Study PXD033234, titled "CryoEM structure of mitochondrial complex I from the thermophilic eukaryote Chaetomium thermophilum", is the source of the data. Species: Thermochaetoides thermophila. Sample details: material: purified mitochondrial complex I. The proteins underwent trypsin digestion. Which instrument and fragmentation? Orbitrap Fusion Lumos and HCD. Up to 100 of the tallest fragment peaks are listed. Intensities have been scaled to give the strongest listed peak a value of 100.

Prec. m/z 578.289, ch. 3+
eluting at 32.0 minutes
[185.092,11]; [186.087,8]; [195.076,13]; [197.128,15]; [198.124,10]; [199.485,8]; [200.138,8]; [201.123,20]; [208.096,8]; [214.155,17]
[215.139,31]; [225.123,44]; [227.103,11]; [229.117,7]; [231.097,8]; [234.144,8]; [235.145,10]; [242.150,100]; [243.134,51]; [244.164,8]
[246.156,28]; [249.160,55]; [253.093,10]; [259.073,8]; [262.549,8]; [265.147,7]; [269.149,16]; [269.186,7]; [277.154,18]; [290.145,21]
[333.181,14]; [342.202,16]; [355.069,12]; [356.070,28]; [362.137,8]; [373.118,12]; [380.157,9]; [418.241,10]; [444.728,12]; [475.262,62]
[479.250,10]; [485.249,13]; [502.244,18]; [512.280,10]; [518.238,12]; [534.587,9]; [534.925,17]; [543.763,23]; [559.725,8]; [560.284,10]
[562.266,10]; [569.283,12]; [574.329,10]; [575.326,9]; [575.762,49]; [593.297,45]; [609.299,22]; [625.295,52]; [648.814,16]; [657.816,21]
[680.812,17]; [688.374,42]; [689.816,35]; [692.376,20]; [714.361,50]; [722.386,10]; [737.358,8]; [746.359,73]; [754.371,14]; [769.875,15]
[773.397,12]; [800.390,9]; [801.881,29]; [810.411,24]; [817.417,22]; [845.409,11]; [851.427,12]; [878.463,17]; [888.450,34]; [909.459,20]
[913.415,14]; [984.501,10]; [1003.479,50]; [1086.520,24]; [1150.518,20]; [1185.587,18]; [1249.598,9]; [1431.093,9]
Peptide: IQLEVM[+15.9949]DAENVGKDR
Conf.: 99%
Elemental formula: C71H121N21O27S | Calculated mass: 1731.8461 Da | Share of listed intensity explained: 60% | Cleavages seen: 12 of 14 | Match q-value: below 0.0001 | Protein match: Putative lipid-binding protein (CTHT_0056130, G0SC68) | Protein positions: 785-799 | Neutral mass: 1731.845 Da | Order taken from the database: I1-Q2, D14-R15
Explained peaks: [(201.12, "EV-CO internal"), (214.16, "a2"), (215.14, "LE-CO internal"), (225.12, "b2-NH3"), (229.12, "EV internal"), (242.15, "b2"), (243.13, "LE internal"), (290.15, "y2"), (342.20, "LEV internal"), (362.14, "VM[+15.9949]D internal"), (418.24, "y3"), (444.73, "y8²⁺"), (475.26, "y4"), (502.24, "y9²⁺"), (543.76, "y10-CH4SO²⁺"), (574.33, "y5"), (575.76, "y10²⁺"), (593.30, "y11-CH4SO²⁺"), (625.30, "y11²⁺"), (657.82, "y12-CH4SO²⁺"), (680.81, "y12-H2O²⁺"), (688.37, "y6"), (689.82, "y12²⁺"), (714.36, "y13-CH4SO²⁺"), (737.36, "y13-H2O²⁺"), (746.36, "y13²⁺"), (800.39, "y7-NH3"), (801.88, "y14-NH3²⁺"), (817.42, "y7"), (845.41, "b7"), (888.45, "y8"), (1003.48, "y9"), (1086.52, "y10-CH4SO"), (1150.52, "y10"), (1185.59, "y11-CH4SO")]